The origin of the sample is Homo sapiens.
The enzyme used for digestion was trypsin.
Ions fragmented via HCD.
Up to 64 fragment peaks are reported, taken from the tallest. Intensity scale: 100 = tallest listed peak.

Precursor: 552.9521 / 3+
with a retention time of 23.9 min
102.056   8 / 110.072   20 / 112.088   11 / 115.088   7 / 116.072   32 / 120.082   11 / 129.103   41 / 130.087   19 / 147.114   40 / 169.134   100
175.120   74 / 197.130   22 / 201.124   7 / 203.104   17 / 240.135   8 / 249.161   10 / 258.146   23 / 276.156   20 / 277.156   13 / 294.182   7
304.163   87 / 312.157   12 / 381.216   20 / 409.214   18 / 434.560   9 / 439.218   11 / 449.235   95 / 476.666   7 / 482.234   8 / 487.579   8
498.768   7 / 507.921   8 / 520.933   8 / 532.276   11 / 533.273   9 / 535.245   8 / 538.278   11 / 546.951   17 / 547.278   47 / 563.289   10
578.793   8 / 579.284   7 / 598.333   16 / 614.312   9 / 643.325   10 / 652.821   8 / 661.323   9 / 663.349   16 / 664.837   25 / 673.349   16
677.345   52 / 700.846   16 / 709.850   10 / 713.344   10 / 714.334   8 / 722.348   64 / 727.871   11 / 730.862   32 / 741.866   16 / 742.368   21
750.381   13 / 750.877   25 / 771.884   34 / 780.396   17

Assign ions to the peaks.
y1+ = 175.120, y2+ = 304.163, y4+ = 532.276, y5+ = 661.323, y6++ = 409.214, y11++ = 673.349, y11+++ = 449.235, y12++ = 730.862, y12+++ = 487.579, y13++ = 780.396, b2+ = 197.130, b3+ = 312.157, b9++ = 498.768, b10++ = 563.289, b12++ = 677.345, b13++ = 741.866, y9-NH3++ = 578.793, y10-NH3++ = 614.312, y11-NH3++ = 664.837, y12-NH3++ = 722.348, y13-NH3++ = 771.884, a2+ = 169.134, precursor-H2O+++ = 546.951, precursor-NH3+++ = 547.278, imm. E = 102.056, imm. R-NH3 = 112.088, b13++ isotope = 742.368

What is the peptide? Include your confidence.
PVDTAAREREVEER
Certainty: 0.99